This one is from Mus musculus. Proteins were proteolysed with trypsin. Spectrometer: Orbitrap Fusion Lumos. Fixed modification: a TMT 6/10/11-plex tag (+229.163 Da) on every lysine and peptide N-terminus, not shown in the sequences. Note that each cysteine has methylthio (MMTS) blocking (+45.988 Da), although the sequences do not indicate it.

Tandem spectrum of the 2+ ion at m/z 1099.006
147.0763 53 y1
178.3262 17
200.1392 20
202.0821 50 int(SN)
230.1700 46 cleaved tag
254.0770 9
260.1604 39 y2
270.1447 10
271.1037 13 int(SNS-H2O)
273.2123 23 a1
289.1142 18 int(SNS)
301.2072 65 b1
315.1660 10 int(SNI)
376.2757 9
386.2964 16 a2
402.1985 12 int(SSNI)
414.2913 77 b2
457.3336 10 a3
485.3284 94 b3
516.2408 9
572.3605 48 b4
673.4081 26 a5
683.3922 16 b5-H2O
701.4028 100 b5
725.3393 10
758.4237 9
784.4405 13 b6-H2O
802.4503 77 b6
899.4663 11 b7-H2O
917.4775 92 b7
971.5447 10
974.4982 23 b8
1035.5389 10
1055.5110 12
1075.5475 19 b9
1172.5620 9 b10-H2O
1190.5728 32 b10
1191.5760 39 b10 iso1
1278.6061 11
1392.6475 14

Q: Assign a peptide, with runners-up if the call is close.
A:
1. ALASETN[+0.9840]GTDSNGSNSSNIQ (prob. 0.99)

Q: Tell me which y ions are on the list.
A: y1 and y2.